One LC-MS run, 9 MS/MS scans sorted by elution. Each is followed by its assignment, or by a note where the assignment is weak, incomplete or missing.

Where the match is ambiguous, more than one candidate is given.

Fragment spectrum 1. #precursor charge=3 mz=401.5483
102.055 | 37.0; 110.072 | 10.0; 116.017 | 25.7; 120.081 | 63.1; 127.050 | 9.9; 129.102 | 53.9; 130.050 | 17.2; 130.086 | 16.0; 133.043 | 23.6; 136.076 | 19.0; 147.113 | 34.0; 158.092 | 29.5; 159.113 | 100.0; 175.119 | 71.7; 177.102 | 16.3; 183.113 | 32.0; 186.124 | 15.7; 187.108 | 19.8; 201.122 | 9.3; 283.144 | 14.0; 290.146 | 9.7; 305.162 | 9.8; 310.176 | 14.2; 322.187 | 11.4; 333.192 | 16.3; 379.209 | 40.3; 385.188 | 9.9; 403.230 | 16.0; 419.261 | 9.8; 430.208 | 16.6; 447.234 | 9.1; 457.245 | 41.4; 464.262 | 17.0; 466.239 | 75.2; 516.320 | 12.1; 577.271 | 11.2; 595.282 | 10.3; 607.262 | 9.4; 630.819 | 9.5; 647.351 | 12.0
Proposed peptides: {"NAGQK[+57.0215]MLIDR": "weak", "[+57.0215]-NAGQKMLIDR": "very weak"}
Precursor neutral mass: 1201.623 Da
Annotated peaks for the leading candidate:
ion	m/z
y1	175.119
y2	290.146
y3	403.230
y4	516.320
y5	647.351
b8 2+	457.245
a2	158.092

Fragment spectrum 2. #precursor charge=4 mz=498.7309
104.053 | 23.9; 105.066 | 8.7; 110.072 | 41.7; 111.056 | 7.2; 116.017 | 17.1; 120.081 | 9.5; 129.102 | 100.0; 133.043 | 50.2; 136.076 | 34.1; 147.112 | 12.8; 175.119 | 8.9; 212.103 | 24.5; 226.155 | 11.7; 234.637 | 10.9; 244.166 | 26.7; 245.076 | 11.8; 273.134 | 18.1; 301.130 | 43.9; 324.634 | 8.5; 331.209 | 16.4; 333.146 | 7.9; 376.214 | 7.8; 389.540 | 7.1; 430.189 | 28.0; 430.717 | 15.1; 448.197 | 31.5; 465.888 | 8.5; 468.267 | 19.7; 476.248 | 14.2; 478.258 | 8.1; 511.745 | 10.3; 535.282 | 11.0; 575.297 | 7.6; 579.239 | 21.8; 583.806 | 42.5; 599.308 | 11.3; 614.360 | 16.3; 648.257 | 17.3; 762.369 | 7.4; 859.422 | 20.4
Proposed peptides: {"HYFMSC[+57.0215]PNFGHGGK[+57.0215]APK": "moderate"}
Precursor neutral mass: 1990.894 Da
Annotated peaks:
ion	m/z
y1	147.112
y2	244.166
y6	614.360
y7 2+	376.214
y9 2+	478.258
y10 2+	535.282
y11 2+	583.806
y11 3+	389.540
b2	301.130
b3	448.197
b4	579.239
y1-H2O	129.102
y2-H2O	226.155
y11-NH3 2+	575.297
b3-H2O	430.189
b5-H2O	648.257
b5-H2O 2+	324.634
a2	273.134
int. PN	212.103
imm. M	104.053
imm. H	110.072
imm. F	120.081
imm. C(cam)	133.043
imm. Y	136.076

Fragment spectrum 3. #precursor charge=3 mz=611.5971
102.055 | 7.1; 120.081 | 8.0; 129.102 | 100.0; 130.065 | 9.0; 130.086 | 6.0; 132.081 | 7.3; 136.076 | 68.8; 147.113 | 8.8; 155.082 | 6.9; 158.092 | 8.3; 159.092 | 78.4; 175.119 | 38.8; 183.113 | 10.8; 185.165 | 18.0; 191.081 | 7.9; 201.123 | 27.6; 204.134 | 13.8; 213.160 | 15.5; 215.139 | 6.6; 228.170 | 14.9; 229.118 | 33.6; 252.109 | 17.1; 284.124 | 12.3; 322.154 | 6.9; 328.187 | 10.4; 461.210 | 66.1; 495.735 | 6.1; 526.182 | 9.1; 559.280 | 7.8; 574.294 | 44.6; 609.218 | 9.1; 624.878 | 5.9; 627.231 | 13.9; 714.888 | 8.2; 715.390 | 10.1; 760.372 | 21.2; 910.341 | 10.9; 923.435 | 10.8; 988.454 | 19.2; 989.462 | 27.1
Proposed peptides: {"GH[+57.0215]C[+57.0215]NTPGEYWLGNDR": "weak", "[+57.0215]-GHC[+57.0215]NTPGEYWLGNDR": "very weak"}
Precursor neutral mass: 1831.769 Da
Annotated peaks for the leading candidate:
ion	m/z
y1	175.119
y4	461.210
y5	574.294
y6	760.372
y7	923.435
b2	252.109
b4	526.182
b5	627.231
b8	910.341
y1-NH3	158.092
b5-H2O	609.218
int. PG	155.082
int. PGE	284.124
imm. E	102.055
imm. Y	136.076
imm. W	159.092

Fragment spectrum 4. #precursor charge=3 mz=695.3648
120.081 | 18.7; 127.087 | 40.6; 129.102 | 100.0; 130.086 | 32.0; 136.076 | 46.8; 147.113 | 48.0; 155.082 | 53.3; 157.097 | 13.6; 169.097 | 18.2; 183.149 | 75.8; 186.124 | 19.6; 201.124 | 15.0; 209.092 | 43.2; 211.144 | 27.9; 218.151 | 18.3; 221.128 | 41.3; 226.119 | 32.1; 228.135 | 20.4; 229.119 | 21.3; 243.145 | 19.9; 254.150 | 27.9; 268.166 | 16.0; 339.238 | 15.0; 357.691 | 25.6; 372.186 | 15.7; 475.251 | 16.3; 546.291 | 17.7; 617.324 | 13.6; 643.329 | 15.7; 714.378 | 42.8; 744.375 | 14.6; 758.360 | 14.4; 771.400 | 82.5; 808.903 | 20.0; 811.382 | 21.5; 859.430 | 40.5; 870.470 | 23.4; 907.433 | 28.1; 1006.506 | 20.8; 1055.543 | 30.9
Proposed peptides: {"VGPLTNDFK[+57.0215]GQVGPAAEQAK": "moderate"}
Precursor neutral mass: 2083.073 Da
Annotated peaks:
ion	m/z
y1	147.113
y2	218.151
y4	475.251
y5	546.291
y6	617.324
y7	714.378
y7 2+	357.691
y8	771.400
y9	870.470
y11	1055.543
y15 2+	808.903
y16 2+	859.430
b2	157.097
b3	254.150
y1-NH3	130.086
y2-NH3	201.124
a2	129.102
int. GP-CO	127.087
int. GP	155.082
int. PA	169.097
int. PL-CO	183.149
int. PL	211.144
int. GPA	226.119
int. QV	228.135
int. K[+57.0215]G	243.145
int. GPL	268.166
imm. F	120.081

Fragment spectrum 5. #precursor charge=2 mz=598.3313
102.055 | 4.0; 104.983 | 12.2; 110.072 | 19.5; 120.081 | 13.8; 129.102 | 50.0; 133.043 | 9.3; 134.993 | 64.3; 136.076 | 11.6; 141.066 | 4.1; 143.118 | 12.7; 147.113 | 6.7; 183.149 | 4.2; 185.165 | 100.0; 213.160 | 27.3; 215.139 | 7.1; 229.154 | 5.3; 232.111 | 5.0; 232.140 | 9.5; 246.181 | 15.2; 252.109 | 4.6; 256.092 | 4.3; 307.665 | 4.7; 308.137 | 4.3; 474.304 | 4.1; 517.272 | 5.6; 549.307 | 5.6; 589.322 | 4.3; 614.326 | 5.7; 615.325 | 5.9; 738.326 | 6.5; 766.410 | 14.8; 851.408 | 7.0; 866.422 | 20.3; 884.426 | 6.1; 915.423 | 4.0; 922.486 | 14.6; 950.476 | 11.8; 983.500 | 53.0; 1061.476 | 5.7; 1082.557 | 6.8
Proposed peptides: {"LVSESAELVKV + a sodium ion in place of a proton (+21.982 Da) (site open)": "strong"}
Precursor neutral mass: 1194.648 Da
Annotated peaks:
ion	m/z
y2	246.181
y9	983.500
y10	1082.557
b2	213.160
b7	738.326
b8	851.408
b9	950.476
y2-NH3	229.154
a2	185.165
a9	922.486
precursor-H2O 2+	589.322
imm. E	102.055

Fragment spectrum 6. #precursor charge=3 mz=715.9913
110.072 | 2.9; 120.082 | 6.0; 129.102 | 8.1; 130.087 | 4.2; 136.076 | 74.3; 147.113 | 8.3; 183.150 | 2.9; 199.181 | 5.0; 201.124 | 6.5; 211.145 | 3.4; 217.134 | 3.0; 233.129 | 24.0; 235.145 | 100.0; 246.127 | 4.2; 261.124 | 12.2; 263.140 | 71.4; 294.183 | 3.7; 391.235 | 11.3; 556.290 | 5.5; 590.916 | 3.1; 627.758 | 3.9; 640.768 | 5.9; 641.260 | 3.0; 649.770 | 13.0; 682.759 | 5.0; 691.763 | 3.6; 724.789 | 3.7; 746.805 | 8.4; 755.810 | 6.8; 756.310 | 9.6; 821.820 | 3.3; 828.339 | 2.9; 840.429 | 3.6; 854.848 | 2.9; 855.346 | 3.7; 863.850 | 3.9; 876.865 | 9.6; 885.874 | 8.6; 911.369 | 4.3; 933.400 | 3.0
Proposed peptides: {"YVIPYPDGPTDQQNEPFK plus a potassium ion in place of a proton (+37.956 Da), site not determined": "weak"}
Precursor neutral mass: 2144.952 Da
Annotated peaks:
ion	m/z
y1	147.113
y2	294.183
y3	391.235
y11 2+	649.770
y13 2+	755.810
y15 2+	885.874
y15 3+	590.916
b2	263.140
y1-H2O	129.102
y1-NH3	130.087
y7-NH3	911.369
y11-H2O 2+	640.768
y11-NH3 2+	641.260
y13-H2O 2+	746.805
y14-H2O 2+	828.339
y15-H2O 2+	876.865
a2	235.145
int. IP-CO	183.150
int. IP	211.145
int. PY-CO	233.129
int. PY	261.124
imm. F	120.082
imm. Y	136.076
y13 2+ isotope	756.310

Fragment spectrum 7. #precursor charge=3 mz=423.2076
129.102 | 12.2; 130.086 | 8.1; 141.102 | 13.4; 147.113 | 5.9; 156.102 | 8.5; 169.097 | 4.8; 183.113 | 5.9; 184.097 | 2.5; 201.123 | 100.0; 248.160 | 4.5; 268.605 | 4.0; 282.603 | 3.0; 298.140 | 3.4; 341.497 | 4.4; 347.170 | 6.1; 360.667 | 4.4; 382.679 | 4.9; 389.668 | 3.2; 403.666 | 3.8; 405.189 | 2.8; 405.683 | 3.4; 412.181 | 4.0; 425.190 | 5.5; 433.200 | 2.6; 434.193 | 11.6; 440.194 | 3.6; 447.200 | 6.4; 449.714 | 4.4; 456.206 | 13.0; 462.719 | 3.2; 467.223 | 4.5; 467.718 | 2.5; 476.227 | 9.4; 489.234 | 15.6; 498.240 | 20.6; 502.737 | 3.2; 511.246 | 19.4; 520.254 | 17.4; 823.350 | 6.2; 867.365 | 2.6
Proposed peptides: {"DIPAEIETLTK with a calcium ion in place of two protons (+37.947 Da) (unlocalised)": "weak"}
Precursor neutral mass: 1266.601 Da
Annotated peaks:
ion	m/z
y1	147.113
y2	248.160
y9 2+	520.254
y9 3+	347.170
y1-H2O	129.102
y1-NH3	130.086
y8-H2O 2+	462.719
y9-H2O 2+	511.246
a2	201.123
int. PA-CO	141.102
int. PA	169.097

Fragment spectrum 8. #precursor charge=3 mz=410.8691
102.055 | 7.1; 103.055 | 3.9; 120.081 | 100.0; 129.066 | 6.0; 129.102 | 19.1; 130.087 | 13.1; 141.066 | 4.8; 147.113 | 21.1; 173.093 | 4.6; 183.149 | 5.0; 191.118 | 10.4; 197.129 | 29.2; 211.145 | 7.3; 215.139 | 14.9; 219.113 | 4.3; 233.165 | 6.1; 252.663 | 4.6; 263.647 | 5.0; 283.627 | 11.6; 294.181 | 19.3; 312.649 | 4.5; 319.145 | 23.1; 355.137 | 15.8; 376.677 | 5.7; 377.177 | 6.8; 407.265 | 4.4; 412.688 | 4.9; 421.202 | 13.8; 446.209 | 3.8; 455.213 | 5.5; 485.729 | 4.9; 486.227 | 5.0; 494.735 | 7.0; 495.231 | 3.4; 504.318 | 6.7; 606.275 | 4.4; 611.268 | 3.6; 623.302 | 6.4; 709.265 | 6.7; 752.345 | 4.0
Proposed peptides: {"ELFAEDPLFK, carrying a sodium ion in place of a proton (+21.982 Da) at an undetermined site": "strong"}
Precursor neutral mass: 1229.585 Da
Annotated peaks:
ion	m/z
y1	147.113
y2	294.181
y3	407.265
y4	504.318
y4 2+	252.663
y7 2+	421.202
y8 2+	494.735
y1-H2O	129.102
y1-NH3	130.087
y6-NH3 2+	377.177
y8-H2O 2+	485.729
y8-NH3 2+	486.227
a1	102.055
a2	215.139
int. PL-CO	183.149
int. FA-CO	191.118
int. PL	211.145
int. FA	219.113
imm. F	120.081

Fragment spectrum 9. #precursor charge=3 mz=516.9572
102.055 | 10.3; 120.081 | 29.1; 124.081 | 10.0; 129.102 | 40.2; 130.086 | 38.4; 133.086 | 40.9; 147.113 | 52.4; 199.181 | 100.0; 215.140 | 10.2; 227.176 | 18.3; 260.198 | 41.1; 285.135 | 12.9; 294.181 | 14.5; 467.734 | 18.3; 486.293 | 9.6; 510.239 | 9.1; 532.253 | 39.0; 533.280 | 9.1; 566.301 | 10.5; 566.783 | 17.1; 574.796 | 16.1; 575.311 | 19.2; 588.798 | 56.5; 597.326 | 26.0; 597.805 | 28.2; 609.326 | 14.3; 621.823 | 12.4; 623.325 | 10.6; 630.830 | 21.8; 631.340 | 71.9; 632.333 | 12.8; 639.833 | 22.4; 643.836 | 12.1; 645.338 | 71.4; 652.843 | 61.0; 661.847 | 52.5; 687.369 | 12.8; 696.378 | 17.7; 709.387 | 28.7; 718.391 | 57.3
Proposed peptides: {"LLEITTLQIPEIK and a calcium ion in place of two protons (+37.947 Da), position not fixed by the fragments": "weak"}
Precursor neutral mass: 1547.850 Da
Annotated peaks:
ion	m/z
y1	147.113
y2	260.198
y10 2+	597.326
y11 2+	661.847
y12 2+	718.391
b2	227.176
y1-H2O	129.102
y1-NH3	130.086
y11-H2O 2+	652.843
y12-H2O 2+	709.387
a2	199.181
int. IT	215.140
imm. E	102.055

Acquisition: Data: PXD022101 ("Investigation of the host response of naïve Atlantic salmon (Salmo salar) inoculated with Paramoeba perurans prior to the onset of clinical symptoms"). Species of origin: Salmo salar. Sample conditions: material: blood serum. Proteins were digested with trypsin. The measurements used Q Exactive as the mass spectrometer and HCD for fragmentation.